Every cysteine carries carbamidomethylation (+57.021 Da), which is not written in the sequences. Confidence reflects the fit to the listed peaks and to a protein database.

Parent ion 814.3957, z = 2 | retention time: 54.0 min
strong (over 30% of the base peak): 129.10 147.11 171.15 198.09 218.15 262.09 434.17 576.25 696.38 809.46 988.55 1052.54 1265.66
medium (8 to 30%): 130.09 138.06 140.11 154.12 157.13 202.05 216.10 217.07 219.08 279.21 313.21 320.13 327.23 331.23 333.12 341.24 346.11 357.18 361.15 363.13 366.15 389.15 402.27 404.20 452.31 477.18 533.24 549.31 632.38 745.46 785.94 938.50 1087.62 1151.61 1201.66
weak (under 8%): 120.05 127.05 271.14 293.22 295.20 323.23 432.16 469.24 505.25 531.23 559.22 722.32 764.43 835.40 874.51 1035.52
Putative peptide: (carb)-TSMNVNEIFM(ox)AIAK
Estimated probability: 0.85
Theoretical neutral mass: 1626.7746 Da | Stretches of unproven order: T1-M3
Assigned peaks: 129.10 is y1-H2O; 130.09 is y1-NH3; 147.11 is y1; 218.15 is y2; 219.08 is internal SM; 331.23 is y3; 333.12 is internal SMN; 357.18 is internal NEI; 363.13 is b3; 366.15 is internal FM(ox)A; 402.27 is y4; 477.18 is b4; 549.31 is y5; 559.22 is b5-NH3; 576.25 is b5; 632.38 is y6-CH4SO; 696.38 is y6; 745.46 is y7-CH4SO; 809.46 is y7; 874.51 is y8-CH4SO; 938.50 is y8; 988.55 is y9-CH4SO; 1035.52 is y9-NH3; 1052.54 is y9; 1087.62 is y10-CH4SO; 1151.61 is y10; 1201.66 is y11-CH4SO; 1265.66 is y11

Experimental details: The sample under study is from Mus musculus. Sample details: strain: NIH3T3; material: cell lysate; extract: biotinylated 20(S)-hydroxycholesterol probe pulldown. The peptides result from digestion with trypsin. Which fragmentation method? HCD.